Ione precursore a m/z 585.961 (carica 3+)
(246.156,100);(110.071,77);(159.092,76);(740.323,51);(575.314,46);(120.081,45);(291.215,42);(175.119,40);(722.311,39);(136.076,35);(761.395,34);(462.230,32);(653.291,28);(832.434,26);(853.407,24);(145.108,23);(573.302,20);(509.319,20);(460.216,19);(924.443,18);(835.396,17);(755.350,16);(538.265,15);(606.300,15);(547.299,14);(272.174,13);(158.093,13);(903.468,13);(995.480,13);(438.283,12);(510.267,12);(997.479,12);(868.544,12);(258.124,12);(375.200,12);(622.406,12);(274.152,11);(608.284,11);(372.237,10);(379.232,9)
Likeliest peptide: (+144.10)-ETYN(+0.98)SLAAWLTDAR - 99%
Elemental formula: C75[13C]3H118N19[15N]O26
Intensity explained: 66%
Backbone bonds with an ion: 12 of 13
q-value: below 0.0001
Protein match: Ras-related protein Rab-4B (Rab4b, Q91ZR1)
Protein's organism: Mus musculus
Interpreted peaks: 246.16 [y2+], 159.09 [imm(W)], 740.32 [b5+], 575.31 [y5+], 175.12 [y1+], 722.31 [b5-H2O+], 136.08 [imm(Y)], 761.40 [y6+], 462.23 [y4+], 653.29 [b4+], 832.43 [y7+], 853.41 [b6+], 145.11 [whole tag], 924.44 [b7+], 835.40 [b6-H2O+], 538.27 [b3+], 158.09 [y1-NH3+], 903.47 [y8+], 995.48 [b8+], 510.27 [a3+], 258.12 [int AW], 375.20 [b2+], 274.15 [b1+]

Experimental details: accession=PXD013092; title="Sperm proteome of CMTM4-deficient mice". Organism(s): Mus musculus. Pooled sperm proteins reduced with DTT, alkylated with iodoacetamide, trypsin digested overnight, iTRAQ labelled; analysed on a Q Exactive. Protein cleavage by trypsin. MS/MS acquired on Q Exactive.